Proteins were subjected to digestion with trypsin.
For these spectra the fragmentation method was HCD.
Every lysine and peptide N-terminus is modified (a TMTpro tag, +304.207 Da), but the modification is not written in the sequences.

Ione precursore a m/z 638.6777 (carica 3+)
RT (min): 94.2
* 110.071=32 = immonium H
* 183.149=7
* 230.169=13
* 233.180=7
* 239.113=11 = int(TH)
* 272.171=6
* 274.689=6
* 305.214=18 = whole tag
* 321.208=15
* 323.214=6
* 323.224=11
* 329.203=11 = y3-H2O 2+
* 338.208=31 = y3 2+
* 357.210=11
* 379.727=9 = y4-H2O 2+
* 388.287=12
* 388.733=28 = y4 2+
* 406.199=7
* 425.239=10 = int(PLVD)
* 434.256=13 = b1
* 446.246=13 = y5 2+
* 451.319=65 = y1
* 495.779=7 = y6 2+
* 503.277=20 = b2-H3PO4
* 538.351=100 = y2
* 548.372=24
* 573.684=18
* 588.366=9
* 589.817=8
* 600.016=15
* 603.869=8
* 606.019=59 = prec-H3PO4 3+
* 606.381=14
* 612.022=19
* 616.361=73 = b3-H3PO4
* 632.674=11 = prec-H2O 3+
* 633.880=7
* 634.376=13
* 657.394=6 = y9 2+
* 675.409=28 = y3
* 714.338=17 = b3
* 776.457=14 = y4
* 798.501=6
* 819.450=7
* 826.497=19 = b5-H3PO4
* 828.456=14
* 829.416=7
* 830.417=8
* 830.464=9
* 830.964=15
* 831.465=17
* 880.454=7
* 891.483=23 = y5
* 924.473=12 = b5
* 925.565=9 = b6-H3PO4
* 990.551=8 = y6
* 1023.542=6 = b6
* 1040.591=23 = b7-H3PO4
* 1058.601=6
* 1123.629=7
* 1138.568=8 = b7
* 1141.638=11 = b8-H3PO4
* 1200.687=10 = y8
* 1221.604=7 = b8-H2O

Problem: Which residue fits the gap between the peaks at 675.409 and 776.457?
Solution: The gap comes to 101.048. The residue that fits is threonine (T), residue mass 101.048.

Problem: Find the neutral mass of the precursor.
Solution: 1913.011 Da, i.e. (m/z − 1.00728) × 3.

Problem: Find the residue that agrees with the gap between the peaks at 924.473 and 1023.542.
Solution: Subtraction gives 99.069, which matches the residue mass of valine (V) (99.068).

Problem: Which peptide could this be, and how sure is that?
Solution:
1) ES(+79.97)LPLVDTHSK - 99%

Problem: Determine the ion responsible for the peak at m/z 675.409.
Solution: m/z 675.409: y3, the last 3 residues (HSK), charge 1+.